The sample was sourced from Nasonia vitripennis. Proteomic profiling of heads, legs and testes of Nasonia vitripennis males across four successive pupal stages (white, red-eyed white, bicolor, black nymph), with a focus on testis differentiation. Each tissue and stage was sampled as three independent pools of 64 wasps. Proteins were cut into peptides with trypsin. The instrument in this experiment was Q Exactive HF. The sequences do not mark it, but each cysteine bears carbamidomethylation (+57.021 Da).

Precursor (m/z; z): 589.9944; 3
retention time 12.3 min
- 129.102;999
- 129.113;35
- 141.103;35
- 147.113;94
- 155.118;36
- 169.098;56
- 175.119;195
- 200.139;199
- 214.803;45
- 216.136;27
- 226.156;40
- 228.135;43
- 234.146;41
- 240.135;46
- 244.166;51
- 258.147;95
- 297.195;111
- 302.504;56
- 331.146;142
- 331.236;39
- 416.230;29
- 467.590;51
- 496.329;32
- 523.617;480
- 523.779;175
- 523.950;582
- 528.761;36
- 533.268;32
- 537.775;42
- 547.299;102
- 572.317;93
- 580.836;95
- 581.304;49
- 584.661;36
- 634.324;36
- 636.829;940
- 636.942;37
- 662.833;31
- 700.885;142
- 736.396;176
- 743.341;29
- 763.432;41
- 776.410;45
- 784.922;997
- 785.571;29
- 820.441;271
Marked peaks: {"175.119": "y1 +R", "523.779": "y9²⁺", "636.829": "y11²⁺ +PE", "700.885": "y12²⁺ +K", "736.396": "y13²⁺ +A", "784.922": "y14²⁺ +P", "523.617": "y14³⁺", "820.441": "y15²⁺ +A", "547.299": "y15³⁺", "200.139": "b2 +KA", "297.195": "b3 +P", "496.329": "b5 +AK", "776.410": "y14-NH3²⁺", "141.103": "int. AP-CO", "169.098": "int. AP", "226.156": "int. KP", "240.135": "int. APA", "129.113": "R immonium", "523.950": "y14³⁺ M+1"}
Candidates:
- KAPAKPEPSRTESTLR	fairly confident, 90%
Molecular formula: C75H130N24O25 | Monoisotopic mass: 1766.9639 Da | Error: -1.4 ppm | Share of listed intensity explained: 67% | Backbone bonds with an ion: 7 of 15 | Observed mass: 1766.961 Da | Stretches of unproven order: P6-E7, P8-L15